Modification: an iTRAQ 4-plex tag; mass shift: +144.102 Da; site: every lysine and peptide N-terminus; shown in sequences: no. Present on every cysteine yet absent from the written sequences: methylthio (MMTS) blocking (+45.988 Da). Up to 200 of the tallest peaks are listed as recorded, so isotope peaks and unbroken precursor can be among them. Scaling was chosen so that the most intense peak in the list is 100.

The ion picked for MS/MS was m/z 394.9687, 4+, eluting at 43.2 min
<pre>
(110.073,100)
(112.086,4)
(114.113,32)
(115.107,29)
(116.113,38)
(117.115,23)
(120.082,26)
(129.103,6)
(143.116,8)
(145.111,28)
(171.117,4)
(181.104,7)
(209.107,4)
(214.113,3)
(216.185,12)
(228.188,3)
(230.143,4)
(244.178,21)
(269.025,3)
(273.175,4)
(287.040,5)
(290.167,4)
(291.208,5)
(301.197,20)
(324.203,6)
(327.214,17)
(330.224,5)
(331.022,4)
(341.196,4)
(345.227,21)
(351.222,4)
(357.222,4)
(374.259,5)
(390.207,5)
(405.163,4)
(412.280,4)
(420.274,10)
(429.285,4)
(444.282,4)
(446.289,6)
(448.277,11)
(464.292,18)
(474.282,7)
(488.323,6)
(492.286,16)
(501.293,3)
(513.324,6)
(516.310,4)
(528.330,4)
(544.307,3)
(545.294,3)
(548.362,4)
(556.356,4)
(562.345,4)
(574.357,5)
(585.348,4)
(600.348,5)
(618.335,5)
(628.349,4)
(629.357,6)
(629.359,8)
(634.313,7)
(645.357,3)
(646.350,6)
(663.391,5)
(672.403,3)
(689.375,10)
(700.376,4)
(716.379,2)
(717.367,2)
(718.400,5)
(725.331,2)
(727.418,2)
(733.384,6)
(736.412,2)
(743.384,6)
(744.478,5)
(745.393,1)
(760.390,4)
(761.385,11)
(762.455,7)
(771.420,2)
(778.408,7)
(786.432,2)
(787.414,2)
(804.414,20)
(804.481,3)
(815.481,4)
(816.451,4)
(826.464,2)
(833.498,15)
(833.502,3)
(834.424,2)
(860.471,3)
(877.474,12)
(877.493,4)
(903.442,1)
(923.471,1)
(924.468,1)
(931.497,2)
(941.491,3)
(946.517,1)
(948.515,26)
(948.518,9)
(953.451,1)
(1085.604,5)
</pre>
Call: VTFHAVTKRDD
Match probability: 99%
Calculated mass: 1575.8613 Da | Precursor mass error: -9.9 ppm | Matched intensity: 51% | Cleavages seen: 6 of 10 | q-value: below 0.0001 | Precursor neutral mass: 1575.846 Da
Fragment matches:
110.073 → Imm-H
112.086 → Imm-R-NH3
114.113 → tag reporter
115.107 → tag reporter
116.113 → tag reporter
117.115 → tag reporter
120.082 → Imm-F
145.111 → tag ion
216.185 → a(1)
244.178 → b(1)
327.214 → b(2)-H2O
345.227 → b(2)
464.292 → a(3)
474.282 → b(3)-H2O
492.286 → b(3)
629.357 → b(4)
700.376 → b(5)
761.385 → y(5)-NH3
778.408 → y(5)
860.471 → y(6)-NH3
877.493 → y(6)
931.497 → y(7)-NH3
948.518 → y(7)

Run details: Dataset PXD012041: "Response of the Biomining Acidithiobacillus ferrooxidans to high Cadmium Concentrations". Organism of origin: Acidithiobacillus ferrooxidans ATCC 53993. Experimental condition: strain: ATCC 53993; material: cells; itraq mix: control (114), adapted to 100 mM CdSO4 (115), 60 min shock in 75 mM CdSO4 (116). Proteins were cut into peptides with trypsin. The mass spectrometer used for acquisition was TripleTOF 5600.